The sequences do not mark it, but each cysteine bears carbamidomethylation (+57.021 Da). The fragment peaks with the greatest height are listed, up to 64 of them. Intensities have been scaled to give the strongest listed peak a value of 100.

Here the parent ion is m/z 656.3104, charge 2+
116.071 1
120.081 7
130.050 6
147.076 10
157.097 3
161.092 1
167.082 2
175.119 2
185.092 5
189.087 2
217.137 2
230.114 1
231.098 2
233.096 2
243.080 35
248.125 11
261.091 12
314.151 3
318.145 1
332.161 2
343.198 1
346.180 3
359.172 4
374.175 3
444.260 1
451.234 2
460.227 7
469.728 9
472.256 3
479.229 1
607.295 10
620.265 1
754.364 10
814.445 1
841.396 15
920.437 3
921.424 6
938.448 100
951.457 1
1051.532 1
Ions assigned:
- 175.119: y1
- 460.227: y4
- 607.295: y5
- 754.364: y6
- 841.396: y7
- 938.448: y8
- 469.728: y8²⁺
- 1051.532: y9
- 130.050: b1
- 261.091: b2
- 374.175: b3
- 920.437: y8-H2O
- 921.424: y8-NH3
- 243.080: b2-H2O
- 233.096: a2
- 346.180: a3
- 157.097: int PS-CO
- 167.082: int PS-H2O
- 185.092: int PS
- 314.151: int PSF-H2O
- 332.161: int PSF
- 479.229: int PSFF
- 120.081: Imm-F
Best candidate: [+42.0106]-SMIPSFFGNNR [confident]
Stretches of unproven order: G8-N10

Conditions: Recorded for this sample: organism: Brassica napus; material: rapeseed protein isolate; extract: alkaline extraction, acid precipitation, soluble at pH 7.2, ultrafiltration 3 kDa. For digestion, trypsin was used. Setup: Orbitrap Exploris 480, HCD.